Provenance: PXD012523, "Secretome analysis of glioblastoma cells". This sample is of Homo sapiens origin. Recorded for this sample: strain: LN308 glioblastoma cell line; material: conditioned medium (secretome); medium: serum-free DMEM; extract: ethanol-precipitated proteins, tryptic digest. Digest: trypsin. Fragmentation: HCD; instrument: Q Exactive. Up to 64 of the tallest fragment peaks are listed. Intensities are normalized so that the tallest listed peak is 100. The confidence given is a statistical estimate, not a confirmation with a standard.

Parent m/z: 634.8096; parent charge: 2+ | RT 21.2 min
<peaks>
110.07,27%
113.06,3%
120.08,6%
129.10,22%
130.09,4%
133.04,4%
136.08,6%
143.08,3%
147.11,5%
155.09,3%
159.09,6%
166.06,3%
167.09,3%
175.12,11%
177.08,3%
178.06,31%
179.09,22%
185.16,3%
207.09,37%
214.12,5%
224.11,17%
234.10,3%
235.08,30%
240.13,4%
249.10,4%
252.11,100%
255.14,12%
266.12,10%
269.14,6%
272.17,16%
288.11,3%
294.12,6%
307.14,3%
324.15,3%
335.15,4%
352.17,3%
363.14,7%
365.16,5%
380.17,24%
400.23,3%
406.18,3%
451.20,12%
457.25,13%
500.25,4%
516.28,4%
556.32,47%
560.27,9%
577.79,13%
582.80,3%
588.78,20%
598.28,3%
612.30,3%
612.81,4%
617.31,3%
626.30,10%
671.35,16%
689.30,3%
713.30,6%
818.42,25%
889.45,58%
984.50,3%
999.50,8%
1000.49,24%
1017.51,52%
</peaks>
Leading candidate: [Carbamidomethyl]-GHQAFDVGQPR
Probability: 70%
Alternatives: GH[Carbamidomethyl]QAFDVGQPR (15%)
The doubt is over which residue is modified.
Protein: Cation-independent mannose-6-phosphate receptor (IGF2R, P11717)
Position in protein: 239-249
Peak labels, assuming the first:
110.07 → imm(H)
120.08 → imm(F)
175.12 → y1+
224.11 → a2+
234.10 → b2-H2O+
252.11 → b2+
255.14 → y2-NH3+
266.12 → internal HQ
272.17 → y2+
352.17 → a3+
363.14 → b3-NH3+
380.17 → b3+
400.23 → y3+
451.20 → b4+
457.25 → y4+
500.25 → y9-H2O++
556.32 → y5+
577.79 → y10++
598.28 → b5+
626.30 → parent-NH3++
671.35 → y6+
713.30 → b6+
818.42 → y7+
889.45 → y8+
999.50 → y9-H2O+
1000.49 → y9-NH3+
1017.51 → y9+